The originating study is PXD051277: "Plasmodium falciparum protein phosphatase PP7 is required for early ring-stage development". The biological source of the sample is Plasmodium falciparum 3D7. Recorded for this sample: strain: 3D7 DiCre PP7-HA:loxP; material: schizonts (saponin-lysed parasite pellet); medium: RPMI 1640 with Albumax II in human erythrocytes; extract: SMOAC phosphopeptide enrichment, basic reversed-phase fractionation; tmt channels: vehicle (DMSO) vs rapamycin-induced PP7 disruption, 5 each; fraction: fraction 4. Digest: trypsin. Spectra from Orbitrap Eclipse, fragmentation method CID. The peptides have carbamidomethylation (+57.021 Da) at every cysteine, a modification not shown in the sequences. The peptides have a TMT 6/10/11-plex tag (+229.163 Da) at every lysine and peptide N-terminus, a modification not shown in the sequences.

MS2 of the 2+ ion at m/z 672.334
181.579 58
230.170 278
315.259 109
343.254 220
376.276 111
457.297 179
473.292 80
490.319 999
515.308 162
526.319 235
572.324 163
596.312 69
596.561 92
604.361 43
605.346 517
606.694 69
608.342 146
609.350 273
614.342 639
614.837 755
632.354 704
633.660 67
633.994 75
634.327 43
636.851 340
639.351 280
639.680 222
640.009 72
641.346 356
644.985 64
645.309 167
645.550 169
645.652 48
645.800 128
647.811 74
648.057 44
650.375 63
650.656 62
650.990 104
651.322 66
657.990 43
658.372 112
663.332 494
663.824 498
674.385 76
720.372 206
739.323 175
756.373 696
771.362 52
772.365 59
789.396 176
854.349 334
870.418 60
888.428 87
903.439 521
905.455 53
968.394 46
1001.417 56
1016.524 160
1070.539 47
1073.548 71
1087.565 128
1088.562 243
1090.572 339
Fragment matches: 376.276 y1 | 490.319 y2 | 605.346 y3 | 720.372 y4 | 1001.417 y6 | 343.254 b1 | 457.297 b2 | 739.323 b4 | 854.349 b5 | 968.394 b6 | 473.292 y2-NH3 | 789.396 y5-H3PO4 | 903.439 y6-H3PO4 | 526.319 b3-H3PO4 | 641.346 b4-H3PO4 | 756.373 b5-H3PO4 | 870.418 b6-H3PO4 | 315.259 a1 | 663.332 precursor-H2O²⁺ | 663.824 precursor-NH3²⁺ | 230.170 tag ion
Proposed peptides: {"LNS(ph)DDNK": "likely, 65%", "INS(ph)DDNK": "long shot, 30%"}
Leucine and isoleucine cannot be told apart here.
Precursor neutral mass: 1342.653 Da